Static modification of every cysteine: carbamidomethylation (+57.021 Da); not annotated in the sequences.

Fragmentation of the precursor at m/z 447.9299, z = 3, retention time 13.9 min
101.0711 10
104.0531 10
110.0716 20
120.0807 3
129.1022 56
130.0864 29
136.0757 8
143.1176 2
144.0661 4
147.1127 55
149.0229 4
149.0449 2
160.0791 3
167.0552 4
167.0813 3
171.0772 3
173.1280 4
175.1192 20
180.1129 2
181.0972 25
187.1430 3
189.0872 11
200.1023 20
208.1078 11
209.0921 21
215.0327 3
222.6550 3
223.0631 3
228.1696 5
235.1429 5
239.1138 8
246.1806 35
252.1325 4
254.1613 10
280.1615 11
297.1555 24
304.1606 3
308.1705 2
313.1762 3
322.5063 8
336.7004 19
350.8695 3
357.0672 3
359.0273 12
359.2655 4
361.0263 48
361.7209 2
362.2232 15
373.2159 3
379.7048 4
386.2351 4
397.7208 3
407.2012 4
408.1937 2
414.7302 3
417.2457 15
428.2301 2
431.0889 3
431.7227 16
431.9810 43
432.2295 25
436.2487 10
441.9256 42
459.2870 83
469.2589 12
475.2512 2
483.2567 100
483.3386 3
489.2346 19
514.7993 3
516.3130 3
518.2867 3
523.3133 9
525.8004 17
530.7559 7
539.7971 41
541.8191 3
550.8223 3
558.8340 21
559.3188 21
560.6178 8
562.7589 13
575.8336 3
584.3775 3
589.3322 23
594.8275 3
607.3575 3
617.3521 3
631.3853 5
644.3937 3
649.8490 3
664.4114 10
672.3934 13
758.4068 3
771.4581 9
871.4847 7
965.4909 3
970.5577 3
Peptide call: QPAQPRPAHIVK - 99%
Modified residues: none
Elemental formula: C60H100N20O15
Calculated monoisotopic mass: 1340.7677 Da
Mass error: +0.1 ppm
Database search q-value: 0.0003
Protein: Large ribosomal subunit protein eL21 (100115144, A0A7M7LK22)
Location: 131-142
Observed mass: 1340.768 Da
Stretches of unproven order: P5-R6, P7-H9
Peaks accounted for: 483.2567 b9-H2O^2, 459.2870 y8^2, 129.1022 y1-H2O, 147.1127 y1, 441.9256 p-H2O^3, 539.7971 b10-H2O^2, 246.1806 y2, 130.0864 y1-NH3, 297.1555 b3, 589.3322 b11-H2O^2, 209.0921 b2-NH3, 558.8340 y10^2, 110.0716 imm(H), 200.1023 int(AQ), 672.3934 int(PRPAHI), 208.1078 b2-H2O, 101.0711 a1, 254.1613 int(PR), 664.4114 y6, 523.3133 y9^2, 228.1696 y2-H2O, 379.7048 b7-NH3^2, 359.2655 y3, 407.2012 b4-H2O, 514.7993 y9-NH3^2, 607.3575 y11^2, 414.7302 b8-H2O^2

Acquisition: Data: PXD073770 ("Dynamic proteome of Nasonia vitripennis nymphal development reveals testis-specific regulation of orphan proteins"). Species of origin: Nasonia vitripennis. The proteins were cleaved with trypsin. Acquisition instrument: Q Exactive HF.